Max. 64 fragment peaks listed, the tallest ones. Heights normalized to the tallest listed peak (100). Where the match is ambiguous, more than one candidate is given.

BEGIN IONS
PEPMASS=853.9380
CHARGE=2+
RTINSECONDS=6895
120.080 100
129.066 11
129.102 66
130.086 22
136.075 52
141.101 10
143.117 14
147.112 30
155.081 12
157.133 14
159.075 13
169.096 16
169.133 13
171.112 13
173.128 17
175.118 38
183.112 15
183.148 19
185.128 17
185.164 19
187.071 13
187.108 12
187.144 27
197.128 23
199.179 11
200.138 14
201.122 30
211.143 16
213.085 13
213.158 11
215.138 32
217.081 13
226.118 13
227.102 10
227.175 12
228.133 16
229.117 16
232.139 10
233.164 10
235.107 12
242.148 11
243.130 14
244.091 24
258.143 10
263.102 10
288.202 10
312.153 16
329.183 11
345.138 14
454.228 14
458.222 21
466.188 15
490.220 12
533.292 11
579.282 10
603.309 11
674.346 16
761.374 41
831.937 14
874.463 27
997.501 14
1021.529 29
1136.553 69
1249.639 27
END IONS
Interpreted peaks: imm F = 120.08, y1 = 175.12, a2 = 187.14, b2-18 = 197.13, b2 = 215.14, y2 = 232.14, b3-18 = 312.15, int. TDQ = 345.14, b4 = 458.22, y4 = 490.22, y5 = 603.31, y6 = 674.35, y7 = 761.37, y8 = 874.46, y9 = 1021.53, y10 = 1136.55, y11 = 1249.64
Best candidate: LTDQIDFLSAIEEGR (confidence 0.90)
Modified residues: none
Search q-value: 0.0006
Order not shown by the fragments: L1-T2, D3-Q4

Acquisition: The proteins were cleaved with trypsin. These are HCD spectra acquired on Q Exactive Plus.